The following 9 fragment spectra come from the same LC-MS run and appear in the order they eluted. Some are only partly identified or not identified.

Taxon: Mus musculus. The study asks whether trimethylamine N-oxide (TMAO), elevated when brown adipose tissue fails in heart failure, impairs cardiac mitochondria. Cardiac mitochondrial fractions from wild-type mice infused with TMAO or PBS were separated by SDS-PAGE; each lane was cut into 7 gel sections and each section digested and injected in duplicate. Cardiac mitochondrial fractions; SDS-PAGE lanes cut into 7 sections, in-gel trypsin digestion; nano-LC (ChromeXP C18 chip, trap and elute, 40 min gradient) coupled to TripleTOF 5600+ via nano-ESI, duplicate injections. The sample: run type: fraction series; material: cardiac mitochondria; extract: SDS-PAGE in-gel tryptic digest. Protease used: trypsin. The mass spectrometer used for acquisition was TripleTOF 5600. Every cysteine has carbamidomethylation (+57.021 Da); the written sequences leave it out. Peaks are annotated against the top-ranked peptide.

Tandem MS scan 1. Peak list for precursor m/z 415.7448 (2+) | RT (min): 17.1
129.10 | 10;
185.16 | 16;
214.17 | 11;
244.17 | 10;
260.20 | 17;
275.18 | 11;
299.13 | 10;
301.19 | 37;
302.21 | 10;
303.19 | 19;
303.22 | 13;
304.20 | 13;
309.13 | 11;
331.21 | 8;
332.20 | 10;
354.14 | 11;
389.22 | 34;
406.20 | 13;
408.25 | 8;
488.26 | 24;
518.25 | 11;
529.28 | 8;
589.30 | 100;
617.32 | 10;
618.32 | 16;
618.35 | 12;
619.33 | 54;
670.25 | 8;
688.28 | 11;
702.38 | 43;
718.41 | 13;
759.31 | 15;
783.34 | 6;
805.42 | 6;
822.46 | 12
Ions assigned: -
Potential peptides: no reliable match
Measured neutral mass: 829.475 Da

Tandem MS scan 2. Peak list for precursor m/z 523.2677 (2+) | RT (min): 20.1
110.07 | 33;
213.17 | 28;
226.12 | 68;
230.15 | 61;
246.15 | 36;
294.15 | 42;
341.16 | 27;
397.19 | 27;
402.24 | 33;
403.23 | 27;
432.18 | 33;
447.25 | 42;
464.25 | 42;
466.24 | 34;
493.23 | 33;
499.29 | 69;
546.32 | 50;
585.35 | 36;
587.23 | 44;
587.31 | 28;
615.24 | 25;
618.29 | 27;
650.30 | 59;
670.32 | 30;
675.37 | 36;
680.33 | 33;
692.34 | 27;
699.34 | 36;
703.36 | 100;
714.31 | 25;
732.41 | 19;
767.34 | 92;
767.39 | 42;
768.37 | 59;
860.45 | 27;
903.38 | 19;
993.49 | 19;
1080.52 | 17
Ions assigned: -
Potential peptides: unknown
Measured neutral mass: 1044.521 Da

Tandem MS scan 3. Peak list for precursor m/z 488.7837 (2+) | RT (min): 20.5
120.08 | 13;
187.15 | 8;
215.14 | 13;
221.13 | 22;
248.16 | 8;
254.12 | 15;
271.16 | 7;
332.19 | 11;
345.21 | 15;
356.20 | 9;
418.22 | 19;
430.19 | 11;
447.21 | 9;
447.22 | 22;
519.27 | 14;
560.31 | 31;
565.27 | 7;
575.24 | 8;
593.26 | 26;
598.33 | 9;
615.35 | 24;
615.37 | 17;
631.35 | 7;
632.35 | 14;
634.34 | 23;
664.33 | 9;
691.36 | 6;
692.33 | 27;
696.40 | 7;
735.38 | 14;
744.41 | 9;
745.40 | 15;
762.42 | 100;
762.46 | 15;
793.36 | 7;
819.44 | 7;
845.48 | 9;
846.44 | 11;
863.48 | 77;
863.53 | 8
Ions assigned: y2 at 248.16, y3 at 345.21, y5 at 615.35, y6 at 762.42, y7 at 863.48, b2 at 215.14, b5 at 632.35, y5-NH3 at 598.33, y6-H2O at 744.41, y6-NH3 at 745.40, y7-H2O at 845.48, y7-NH3 at 846.44, b6-H2O++ at 356.20, a2 at 187.15, int FNR at 418.22, int TFNR at 519.27, Imm-F at 120.08
Potential peptides:
  ITFNRPTK [0.99]
Modified residues: none
Measured neutral mass: 975.553 Da
Residues the ladder does not order: N4-R5, T7-K8

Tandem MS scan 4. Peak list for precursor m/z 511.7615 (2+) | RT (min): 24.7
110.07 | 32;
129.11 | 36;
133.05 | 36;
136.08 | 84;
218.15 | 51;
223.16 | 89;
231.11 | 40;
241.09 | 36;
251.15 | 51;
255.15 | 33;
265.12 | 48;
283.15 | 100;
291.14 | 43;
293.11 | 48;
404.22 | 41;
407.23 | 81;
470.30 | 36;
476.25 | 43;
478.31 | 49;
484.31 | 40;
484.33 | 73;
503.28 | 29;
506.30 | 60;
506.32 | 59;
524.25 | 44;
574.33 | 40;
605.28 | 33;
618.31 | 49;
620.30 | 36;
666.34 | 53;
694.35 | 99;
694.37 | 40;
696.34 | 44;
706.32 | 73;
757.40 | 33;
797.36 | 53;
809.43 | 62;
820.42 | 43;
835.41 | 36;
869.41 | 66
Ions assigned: -
Potential peptides: none found
Measured neutral mass: 1021.508 Da

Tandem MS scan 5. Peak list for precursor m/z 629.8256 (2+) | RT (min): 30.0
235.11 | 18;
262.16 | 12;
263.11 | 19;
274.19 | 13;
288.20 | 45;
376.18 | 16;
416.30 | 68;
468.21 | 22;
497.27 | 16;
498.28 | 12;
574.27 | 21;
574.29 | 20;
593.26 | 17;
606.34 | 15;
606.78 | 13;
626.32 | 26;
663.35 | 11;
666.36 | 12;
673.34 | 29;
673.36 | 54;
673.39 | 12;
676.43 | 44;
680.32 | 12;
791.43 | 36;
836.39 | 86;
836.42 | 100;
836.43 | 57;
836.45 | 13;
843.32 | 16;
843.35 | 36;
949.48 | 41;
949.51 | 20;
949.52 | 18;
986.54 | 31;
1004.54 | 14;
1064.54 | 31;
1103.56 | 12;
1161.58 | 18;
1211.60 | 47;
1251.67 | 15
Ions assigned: -
Potential peptides: no confident match
Measured neutral mass: 1257.637 Da

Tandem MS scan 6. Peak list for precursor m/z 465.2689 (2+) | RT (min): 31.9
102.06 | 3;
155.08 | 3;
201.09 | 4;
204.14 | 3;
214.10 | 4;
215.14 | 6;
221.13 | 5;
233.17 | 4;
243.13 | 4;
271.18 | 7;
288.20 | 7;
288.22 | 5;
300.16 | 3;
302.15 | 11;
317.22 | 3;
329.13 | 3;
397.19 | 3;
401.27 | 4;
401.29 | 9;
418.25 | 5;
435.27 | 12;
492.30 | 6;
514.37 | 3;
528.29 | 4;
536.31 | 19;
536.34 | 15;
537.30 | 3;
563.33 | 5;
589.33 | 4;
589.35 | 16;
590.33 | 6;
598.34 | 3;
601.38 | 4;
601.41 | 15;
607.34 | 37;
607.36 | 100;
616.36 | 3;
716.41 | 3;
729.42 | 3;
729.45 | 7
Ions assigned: y2 at 204.14, y3 at 317.22, y6 at 616.36, y7 at 729.45, b2 at 201.09
Potential peptides:
  AELEGLLGK [0.90]
Modified residues: none
Measured neutral mass: 928.523 Da
Residues the ladder does not order: A1-E2, E4-L6, G8-K9

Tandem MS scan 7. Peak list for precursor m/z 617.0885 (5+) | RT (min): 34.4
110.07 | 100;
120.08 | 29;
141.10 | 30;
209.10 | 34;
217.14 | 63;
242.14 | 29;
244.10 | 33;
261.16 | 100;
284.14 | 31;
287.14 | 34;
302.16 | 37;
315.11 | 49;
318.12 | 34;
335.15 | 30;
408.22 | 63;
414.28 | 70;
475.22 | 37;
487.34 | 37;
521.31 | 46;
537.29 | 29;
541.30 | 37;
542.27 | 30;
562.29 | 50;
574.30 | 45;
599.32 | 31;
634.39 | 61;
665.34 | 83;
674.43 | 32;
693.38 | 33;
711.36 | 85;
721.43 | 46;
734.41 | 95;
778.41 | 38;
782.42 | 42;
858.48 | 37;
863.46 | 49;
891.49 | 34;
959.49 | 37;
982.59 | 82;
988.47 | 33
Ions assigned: y4 at 414.28, y5 at 574.30, y6 at 711.36, y17++ at 988.47, a2 at 141.10, int CPG at 315.11, Imm-H at 110.07, Imm-F at 120.08
Potential peptides:
  APWGCVGHGALYHSQSPEAFFAHCPGIK [0.60]
Measured neutral mass: 3080.406 Da

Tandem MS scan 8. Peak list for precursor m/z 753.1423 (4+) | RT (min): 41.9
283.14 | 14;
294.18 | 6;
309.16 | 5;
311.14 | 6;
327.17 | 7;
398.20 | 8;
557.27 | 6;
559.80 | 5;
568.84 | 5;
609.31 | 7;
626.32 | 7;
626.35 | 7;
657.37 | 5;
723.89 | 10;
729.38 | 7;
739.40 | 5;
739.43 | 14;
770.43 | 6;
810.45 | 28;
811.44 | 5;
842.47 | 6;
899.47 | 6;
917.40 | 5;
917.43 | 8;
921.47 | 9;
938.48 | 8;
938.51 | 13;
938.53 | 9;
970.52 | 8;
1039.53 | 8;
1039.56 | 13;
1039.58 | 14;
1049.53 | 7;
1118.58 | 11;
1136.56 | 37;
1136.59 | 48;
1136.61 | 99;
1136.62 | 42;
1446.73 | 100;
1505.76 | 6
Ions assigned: y7 at 770.43, y8 at 899.47, y9 at 970.52, b7 at 729.38, b8 at 842.47, b11-H2O at 1039.56
Potential peptides:
  SFQGPVLIGSAQGGVNIEDVAAENPEAIVK [0.60]
Measured neutral mass: 3008.540 Da

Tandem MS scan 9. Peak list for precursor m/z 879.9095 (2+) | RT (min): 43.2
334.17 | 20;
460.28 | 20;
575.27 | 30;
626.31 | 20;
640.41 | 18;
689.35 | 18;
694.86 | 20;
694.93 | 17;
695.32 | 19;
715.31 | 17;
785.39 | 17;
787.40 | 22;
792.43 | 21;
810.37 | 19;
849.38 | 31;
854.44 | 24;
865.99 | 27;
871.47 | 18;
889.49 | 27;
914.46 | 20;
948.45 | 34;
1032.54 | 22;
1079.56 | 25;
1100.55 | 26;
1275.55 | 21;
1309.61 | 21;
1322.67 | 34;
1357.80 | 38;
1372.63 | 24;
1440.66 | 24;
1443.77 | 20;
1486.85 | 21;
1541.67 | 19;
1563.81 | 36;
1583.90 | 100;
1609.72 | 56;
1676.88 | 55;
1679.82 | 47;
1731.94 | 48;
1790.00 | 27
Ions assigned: -
Potential peptides: no peptide assigned
Measured neutral mass: 1757.804 Da